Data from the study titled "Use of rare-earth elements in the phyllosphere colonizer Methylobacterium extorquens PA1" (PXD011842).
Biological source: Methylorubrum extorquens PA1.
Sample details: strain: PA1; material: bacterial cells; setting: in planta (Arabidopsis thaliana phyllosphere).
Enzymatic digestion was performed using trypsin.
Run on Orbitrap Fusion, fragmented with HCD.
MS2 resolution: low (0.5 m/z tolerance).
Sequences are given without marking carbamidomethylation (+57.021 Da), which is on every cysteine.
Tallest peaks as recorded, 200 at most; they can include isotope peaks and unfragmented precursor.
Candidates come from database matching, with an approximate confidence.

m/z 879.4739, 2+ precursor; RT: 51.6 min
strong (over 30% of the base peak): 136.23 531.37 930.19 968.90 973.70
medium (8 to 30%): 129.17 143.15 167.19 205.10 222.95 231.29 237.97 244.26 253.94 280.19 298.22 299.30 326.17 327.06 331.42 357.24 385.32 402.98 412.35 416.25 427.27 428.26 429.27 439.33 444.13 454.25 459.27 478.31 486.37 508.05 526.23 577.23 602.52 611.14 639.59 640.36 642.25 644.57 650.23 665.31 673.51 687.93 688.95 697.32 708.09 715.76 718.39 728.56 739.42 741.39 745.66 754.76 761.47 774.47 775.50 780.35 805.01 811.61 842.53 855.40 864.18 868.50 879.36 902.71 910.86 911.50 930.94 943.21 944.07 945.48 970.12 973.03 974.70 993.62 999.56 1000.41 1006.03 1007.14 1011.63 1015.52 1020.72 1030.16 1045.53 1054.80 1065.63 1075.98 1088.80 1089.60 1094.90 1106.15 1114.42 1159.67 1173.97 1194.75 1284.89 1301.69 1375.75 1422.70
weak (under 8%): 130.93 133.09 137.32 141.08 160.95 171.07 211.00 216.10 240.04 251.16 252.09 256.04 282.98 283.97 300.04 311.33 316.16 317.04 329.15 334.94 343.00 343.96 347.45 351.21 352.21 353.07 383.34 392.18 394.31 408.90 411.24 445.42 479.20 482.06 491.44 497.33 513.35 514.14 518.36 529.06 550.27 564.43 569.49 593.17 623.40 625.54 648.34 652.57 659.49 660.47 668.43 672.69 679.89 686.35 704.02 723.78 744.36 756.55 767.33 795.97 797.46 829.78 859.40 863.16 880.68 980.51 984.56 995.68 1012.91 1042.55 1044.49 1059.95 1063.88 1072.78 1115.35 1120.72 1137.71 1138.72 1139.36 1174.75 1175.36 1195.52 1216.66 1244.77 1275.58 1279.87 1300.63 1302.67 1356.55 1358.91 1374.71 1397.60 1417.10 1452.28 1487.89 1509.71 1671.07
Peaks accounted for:
ion	m/z
y1-H2O	129.17
b2	143.15
b5-H2O	326.17
y3	347.45
b6-H2O	439.33
y5	531.37
y6	602.52
b8-H2O	668.43
y7	673.51
b8	686.35
y14(2+)	708.09
y8-H2O	756.55
y8	774.47
y9	902.71
y10	973.70
y10 iso1	974.70
b11	984.56
y11	1072.78
y13	1301.69
y13 iso1	1302.67
Top hit: AAGGSIQTVAQTAAPSLSK (99%)
Molecular formula: C74H128N22O27
Mass error: +0.8 ppm
Share of listed intensity explained: 16%
Cleavages seen: 11 of 18
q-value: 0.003
Observed mass: 1756.933 Da